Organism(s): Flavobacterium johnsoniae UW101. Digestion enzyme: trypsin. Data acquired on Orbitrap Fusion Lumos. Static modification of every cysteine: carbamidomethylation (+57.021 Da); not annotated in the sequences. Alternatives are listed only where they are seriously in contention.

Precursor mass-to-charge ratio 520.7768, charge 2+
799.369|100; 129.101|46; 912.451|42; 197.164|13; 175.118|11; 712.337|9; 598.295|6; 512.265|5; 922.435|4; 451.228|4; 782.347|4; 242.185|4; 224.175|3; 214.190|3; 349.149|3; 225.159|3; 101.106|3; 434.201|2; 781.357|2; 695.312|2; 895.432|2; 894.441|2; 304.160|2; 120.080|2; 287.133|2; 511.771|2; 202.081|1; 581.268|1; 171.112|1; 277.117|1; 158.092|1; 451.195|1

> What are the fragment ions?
{"y1": 175.118, "y2": 304.160, "y3": 451.228, "y4": 598.295, "y5": 712.337, "y6": 799.369, "y7": 912.451, "b2": 242.185, "y1-17": 158.092, "y2-17": 287.133, "y3-17": 434.201, "y4-17": 581.268, "y5-17": 695.312, "y6-18": 781.357, "y6-17": 782.347, "y7-18": 894.441, "y7-17": 895.432, "b2-18": 224.175, "b2-17": 225.159, "a1": 101.106, "a2": 214.190, "parent-18^2": 511.771, "parent-17^2": 512.265, "int(SN)": 202.081, "int(FE)": 277.117, "int(SNF)": 349.149, "Imm-F": 120.080}

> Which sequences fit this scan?
1) KISNFFER 99%

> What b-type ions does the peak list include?
b2.

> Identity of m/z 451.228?
The peak at m/z 451.228 is assigned to y3, which represents the last 3 residues (FER), charge 1+.